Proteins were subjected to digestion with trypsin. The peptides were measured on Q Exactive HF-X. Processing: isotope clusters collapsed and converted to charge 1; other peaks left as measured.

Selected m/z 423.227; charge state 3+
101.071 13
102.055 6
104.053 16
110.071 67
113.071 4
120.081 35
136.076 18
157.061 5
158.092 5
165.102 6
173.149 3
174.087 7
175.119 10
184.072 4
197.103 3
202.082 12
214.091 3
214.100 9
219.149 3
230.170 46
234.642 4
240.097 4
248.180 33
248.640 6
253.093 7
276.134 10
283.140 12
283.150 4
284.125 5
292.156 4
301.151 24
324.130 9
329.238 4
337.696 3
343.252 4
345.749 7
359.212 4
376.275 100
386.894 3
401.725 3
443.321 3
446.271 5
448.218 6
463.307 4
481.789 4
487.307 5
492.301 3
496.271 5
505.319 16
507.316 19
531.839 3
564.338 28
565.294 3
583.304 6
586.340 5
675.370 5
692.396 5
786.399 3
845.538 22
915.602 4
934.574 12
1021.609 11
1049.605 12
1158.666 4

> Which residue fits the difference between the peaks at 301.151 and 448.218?
The peaks are 147.067 apart, matching phenylalanine (F) with residue mass 147.068.

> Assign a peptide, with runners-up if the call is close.
NSVFQQGMK(tmt)
Conf.: firm
Also possible: none close

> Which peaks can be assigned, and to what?
ion	m/z
y1	376.28
y2	507.32
y3	564.34
y4	692.40
b2	202.08
b3	301.15
b4	448.22
y4-NH3	675.37
b2-H2O	184.07
b3-H2O	283.14
b3-NH3	284.13
a2	174.09
imm. Q	101.07
imm. M	104.05
imm. F	120.08
intact tag	230.17

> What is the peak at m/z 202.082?
The ion at m/z 202.082 is b2, corresponding to the first 2 residues (NS), charge 1+.

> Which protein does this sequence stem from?
Sodium/potassium-transporting ATPase subunit alpha-1 (ATP1A1, P05023), residues 942 to 950 (other genes whose proteins hold it: 2).

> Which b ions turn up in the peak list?
b2, b3 and b4.

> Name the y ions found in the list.
y1, y2, y3 and y4.